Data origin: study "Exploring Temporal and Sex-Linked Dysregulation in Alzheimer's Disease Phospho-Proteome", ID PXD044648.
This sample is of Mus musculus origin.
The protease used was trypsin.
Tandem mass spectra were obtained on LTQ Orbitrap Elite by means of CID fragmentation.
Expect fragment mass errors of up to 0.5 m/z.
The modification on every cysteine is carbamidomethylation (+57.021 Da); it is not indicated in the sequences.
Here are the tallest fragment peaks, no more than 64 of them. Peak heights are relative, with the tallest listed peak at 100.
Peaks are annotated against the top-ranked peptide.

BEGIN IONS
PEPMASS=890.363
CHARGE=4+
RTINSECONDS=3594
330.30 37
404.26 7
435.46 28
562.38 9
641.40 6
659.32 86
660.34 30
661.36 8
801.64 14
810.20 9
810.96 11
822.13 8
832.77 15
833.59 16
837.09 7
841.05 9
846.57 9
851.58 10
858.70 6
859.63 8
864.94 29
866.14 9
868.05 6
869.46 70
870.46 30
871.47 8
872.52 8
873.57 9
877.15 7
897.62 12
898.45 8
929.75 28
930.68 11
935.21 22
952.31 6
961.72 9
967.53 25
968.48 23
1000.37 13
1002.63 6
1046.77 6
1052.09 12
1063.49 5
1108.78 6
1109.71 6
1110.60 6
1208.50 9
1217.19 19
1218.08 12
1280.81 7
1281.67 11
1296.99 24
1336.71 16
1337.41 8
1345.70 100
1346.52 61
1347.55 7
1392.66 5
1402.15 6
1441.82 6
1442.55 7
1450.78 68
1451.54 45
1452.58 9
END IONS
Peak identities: y7++ at 330.30, y4+ at 404.26, y9++ at 435.46, y6+ at 562.38, y7-H2O+ at 641.40, y7+ at 659.32, b14-H3PO4++ at 801.64, b15-H3PO4++ at 837.09, y16++ at 851.58, y9+ at 869.46, y9+ isotope at 870.46, b18-H3PO4++ at 1002.63, y20++ at 1063.49, b20-H3PO4++ at 1110.60, b21++ at 1217.19, b22++ at 1280.81, b23-H3PO4++ at 1296.99, b23-H2O++ at 1336.71, b23++ at 1345.70, y25++ at 1392.66, b25++ at 1450.78
Interpretation: SQSELDDQHDYDS(+79.97)VASDEDTDQEPLPSAGATR
Assignment confidence: speculative
Lower-ranked matches: SQSELDDQHDYDSVAS(+79.97)DEDTDQEPLPSAGATR - speculative; SQSELDDQHDY(+79.97)DSVASDEDTDQEPLPSAGATR - speculative; SQS(+79.97)ELDDQHDYDSVASDEDTDQEPLPSAGATR - speculative
The fragments leave the site open.